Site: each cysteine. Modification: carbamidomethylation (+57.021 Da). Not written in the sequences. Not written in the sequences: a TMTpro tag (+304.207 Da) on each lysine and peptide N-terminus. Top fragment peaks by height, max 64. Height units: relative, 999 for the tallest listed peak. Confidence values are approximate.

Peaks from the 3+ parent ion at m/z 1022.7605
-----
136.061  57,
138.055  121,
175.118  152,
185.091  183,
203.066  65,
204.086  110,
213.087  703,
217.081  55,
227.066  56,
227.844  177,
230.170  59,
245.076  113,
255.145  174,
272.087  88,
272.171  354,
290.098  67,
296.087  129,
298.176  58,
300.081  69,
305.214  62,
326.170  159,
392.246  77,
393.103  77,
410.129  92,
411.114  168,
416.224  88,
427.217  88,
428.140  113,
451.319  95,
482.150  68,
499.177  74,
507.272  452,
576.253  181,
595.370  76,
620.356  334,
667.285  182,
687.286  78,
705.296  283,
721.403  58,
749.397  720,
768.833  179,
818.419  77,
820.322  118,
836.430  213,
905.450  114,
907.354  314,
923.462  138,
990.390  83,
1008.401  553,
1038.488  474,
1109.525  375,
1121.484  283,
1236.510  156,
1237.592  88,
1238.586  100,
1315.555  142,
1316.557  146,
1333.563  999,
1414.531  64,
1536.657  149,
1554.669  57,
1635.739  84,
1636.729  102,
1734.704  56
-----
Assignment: SDLESSDAQS[Phospho]DDVPDITSDECGSPR - 99%
Modified residues: phosphorylation on S10
Monoisotopic mass: 3065.2617 Da
Error: -0.7 ppm
Matched intensity: 83%
Bond coverage: 20 of 24
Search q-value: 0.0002
Species: Homo sapiens
Observed mass: 3065.260 Da
Residues the ladder does not order: S10-V13, G22-S23
Fragment matches:
175.118,y1
272.171,y2
416.224,y4
576.253,y5
705.296,y6
820.322,y7
907.354,y8
1008.401,y9
1121.484,y10
1236.510,y11
1333.563,y12
667.285,y12++
392.246,b1
507.272,b2
620.356,b3
749.397,b4
836.430,b5
923.462,b6
1038.488,b7
1109.525,b8
1237.592,b9
255.145,y2-NH3
687.286,y6-H2O
990.390,y9-H2O
1315.555,y12-H2O
818.419,b5-H2O
905.450,b6-H2O
1536.657,b12-H3PO4
1635.739,b13-H3PO4
721.403,a4
185.091,SP internal
203.066,SD internal
213.087,PD internal
217.081,ES internal
227.066,DE-H2O internal
245.076,DE internal
272.087,SSD-H2O internal
290.098,SSD internal
326.170,PDI internal
427.217,PDIT internal
305.214,tag ion
1238.586,b9 13C
1316.557,y12-H2O 13C
1636.729,b13-H3PO4 13C

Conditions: The sample was taken from Homo sapiens. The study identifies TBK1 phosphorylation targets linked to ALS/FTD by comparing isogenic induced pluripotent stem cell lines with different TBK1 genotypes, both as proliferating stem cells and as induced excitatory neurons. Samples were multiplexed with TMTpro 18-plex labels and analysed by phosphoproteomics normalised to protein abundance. Cell pellets lysed in guanidine HCl, reduced, alkylated, LysC/trypsin digested, TMTpro 18-plex labelled and pooled; TiO2 phosphopeptide enrichment with flow-through kept; high-pH reversed-phase fractionation; Orbitrap LC-MS/MS with HCD MS2. The sample: method: TMTpro 18-plex, Orbitrap HCD MS2. Digestion of the proteins employed trypsin. Fragment ions were generated by HCD.